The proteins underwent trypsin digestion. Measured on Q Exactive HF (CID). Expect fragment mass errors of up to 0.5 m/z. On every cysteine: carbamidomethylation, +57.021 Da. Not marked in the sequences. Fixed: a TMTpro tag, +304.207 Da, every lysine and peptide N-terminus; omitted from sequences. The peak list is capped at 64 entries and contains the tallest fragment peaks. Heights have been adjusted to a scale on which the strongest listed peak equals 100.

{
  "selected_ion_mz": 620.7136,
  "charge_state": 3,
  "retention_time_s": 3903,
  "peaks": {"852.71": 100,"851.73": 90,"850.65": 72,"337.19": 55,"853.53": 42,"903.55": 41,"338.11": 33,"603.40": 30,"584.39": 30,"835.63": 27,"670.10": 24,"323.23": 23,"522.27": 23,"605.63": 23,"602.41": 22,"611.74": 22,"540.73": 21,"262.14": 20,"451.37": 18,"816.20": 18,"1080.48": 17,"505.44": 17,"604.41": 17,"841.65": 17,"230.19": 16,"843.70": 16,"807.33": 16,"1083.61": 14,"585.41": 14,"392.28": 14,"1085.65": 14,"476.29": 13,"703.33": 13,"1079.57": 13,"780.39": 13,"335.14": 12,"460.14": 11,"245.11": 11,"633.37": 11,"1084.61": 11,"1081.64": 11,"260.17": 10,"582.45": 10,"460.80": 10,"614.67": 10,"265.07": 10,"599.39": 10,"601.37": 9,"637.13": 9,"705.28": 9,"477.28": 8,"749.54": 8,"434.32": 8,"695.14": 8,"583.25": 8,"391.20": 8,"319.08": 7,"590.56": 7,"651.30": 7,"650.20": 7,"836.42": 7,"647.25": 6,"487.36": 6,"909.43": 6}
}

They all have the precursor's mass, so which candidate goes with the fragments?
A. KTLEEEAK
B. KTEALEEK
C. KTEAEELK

Candidate A.

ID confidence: 98%
Labelled peaks: 391.20 -> y4^2 | 434.32 -> y1-NH3 | 451.37 -> y1 | 476.29 -> b3^2 | 522.27 -> y2 | 540.73 -> b4^2 | 605.63 -> b5^2 | 614.67 -> precursor-H2O^3 | 633.37 -> y3-H2O | 651.30 -> y3 | 670.10 -> b6^2 | 705.28 -> b7^2 | 780.39 -> y4 | 909.43 -> y5 | 1080.48 -> b4 | 1081.64 -> b4 13C